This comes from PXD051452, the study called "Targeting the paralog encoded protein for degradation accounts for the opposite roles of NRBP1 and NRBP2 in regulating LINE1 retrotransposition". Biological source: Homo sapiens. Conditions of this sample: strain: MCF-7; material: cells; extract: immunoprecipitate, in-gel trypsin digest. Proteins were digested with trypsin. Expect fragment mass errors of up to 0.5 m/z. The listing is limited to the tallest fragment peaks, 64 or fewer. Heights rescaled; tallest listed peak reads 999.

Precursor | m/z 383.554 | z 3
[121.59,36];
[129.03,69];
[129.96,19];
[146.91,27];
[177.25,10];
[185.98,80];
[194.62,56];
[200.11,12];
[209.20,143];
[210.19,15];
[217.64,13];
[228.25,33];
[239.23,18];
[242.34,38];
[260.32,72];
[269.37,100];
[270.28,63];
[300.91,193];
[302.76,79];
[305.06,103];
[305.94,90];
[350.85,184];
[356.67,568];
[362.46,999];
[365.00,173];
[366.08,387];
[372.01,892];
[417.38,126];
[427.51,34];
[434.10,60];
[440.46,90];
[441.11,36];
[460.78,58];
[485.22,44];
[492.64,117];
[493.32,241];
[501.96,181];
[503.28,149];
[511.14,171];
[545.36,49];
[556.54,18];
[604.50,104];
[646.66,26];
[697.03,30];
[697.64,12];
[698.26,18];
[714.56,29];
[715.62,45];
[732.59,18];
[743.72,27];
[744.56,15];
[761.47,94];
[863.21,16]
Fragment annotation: y2 at 260.32; y4 at 503.28; y5 at 604.50; y5^2 at 302.76; y6 at 732.59; y7^2 at 440.46; b3 at 417.38; b3^2 at 209.20; b4 at 545.36; b6 at 761.47; b8^2 at 501.96; y6-H2O at 714.56
Possible sequences:
1) RLM[+15.9949]QTDKLK, almost certain, 99%
Chemical formula: C48H89N15O15S
Theoretical neutral mass: 1147.6383 Da
Protein match: Centriolar coiled-coil protein of 110 kDa (CCP110, O43303)
Position in protein: 813-821
Neutral mass: 1147.640 Da
Order not shown by the fragments: R1-L2